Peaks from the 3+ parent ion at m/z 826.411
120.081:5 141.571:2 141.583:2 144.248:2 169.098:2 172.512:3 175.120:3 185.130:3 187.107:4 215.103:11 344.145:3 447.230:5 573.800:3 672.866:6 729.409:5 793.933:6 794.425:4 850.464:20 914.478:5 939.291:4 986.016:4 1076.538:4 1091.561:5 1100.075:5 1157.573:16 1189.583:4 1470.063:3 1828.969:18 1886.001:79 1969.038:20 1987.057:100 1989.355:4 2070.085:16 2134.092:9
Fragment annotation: y1 (175.120); y12^2+ (672.866); y13^2+ (729.409); y14^2+ (793.933); y15^2+ (850.464); y16 (1828.969); y17 (1886.001); y18 (1987.057); y19 (2134.092); y21^2+ (1189.583); b2 (215.103); b3 (344.145); y18-18 (1969.038); y19-64 (2070.085); a2 (187.107)
Assignment: VDEM[+15.9949]TGELEILREEVANLSSAR
Estimated confidence: 99%
Elemental formula: C102H173N29O40S
Cleavages seen: 11 of 21
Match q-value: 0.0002
Measured neutral mass: 2476.211 Da

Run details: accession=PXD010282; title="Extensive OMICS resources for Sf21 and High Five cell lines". Species in the dataset: Spodoptera frugiperda and Trichoplusia ni. Sample conditions: strain: High Five; material: cells; extract: tryptic peptides, high pH reversed-phase prefractionated; method: MaxQuant Andromeda peak list, HCD FTMS. Proteins were proteolysed with trypsin. Where isotope peaks gave a fragment's charge, it was converted to its singly charged m/z.